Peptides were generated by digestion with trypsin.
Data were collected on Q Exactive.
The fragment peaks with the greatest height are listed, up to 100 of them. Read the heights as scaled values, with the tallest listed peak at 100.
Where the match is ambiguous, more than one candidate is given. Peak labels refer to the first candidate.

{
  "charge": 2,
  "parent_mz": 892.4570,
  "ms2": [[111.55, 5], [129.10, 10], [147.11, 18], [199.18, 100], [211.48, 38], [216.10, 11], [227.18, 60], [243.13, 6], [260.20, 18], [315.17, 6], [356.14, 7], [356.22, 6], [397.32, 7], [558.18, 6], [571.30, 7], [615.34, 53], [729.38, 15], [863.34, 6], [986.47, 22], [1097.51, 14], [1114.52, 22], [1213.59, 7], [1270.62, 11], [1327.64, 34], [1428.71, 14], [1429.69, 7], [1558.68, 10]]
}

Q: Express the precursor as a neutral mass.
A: It is 1782.899 Da, since (m/z − 1.00728) × 2 gives that value.

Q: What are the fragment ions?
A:
ion	m/z
y1-H2O	129.10
y1	147.11
a2	199.18
internal-TGG	216.10
b2	227.18
internal-IE	243.13
y2	260.20
internal-TGGV	315.17
internal-PEE	356.14
b3	356.22
b6	571.30
y5	615.34
y6	729.38
y8	986.47
y9-NH3	1097.51
y9	1114.52
y10	1213.59
y11	1270.62
y12	1327.64
y13	1428.71

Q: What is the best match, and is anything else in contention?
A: LIETGGVQEQNPEELK [0.99]

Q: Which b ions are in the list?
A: b2, b3 and b6.